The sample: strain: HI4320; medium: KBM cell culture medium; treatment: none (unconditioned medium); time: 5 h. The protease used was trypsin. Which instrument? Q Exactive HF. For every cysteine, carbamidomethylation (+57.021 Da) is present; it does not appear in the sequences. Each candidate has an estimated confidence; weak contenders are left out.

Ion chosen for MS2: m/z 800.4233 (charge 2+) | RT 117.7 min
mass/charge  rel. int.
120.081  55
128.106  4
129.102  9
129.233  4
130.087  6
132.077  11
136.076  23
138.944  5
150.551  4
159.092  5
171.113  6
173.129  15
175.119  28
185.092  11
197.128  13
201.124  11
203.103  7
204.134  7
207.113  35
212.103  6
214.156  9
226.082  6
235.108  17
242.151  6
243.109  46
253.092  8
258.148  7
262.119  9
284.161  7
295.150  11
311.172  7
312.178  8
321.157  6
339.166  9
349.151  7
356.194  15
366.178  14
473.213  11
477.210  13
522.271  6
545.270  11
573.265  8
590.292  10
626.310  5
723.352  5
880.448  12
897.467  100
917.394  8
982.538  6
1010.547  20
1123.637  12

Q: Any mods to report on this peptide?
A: No modifications to list.

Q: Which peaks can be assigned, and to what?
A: y1 +R = 175.119 | y2 +H = 312.178 | y7 = 897.467 | y8 +I = 1010.547 | y9 +L = 1123.637 | b2 +SF = 235.108 | b3 +N = 349.151 | b4 +Q = 477.210 | b5 +L = 590.292 | y2-17 = 295.150 | y7-17 = 880.448 | b5-17 = 573.265 | a2 = 207.113 | a3 = 321.157 | internal PN = 212.103 | internal QL-28 = 214.156 | internal QL = 242.151 | internal NQ = 243.109 | internal FN = 262.119 | internal NQL = 356.194 | internal PNFN = 473.213 | Imm-F = 120.081

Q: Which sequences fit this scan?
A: SFNQLIPNFNIHR (99%)

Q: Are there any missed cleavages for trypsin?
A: The peptide contains none.

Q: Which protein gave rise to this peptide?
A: HTH-type transcriptional regulatory protein TyrR (tyrR, B4EWJ9, Proteus mirabilis), residues 124 to 136.

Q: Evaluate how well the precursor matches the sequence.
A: The error is +0.2 ppm, given a calculated m/z of 800.4232.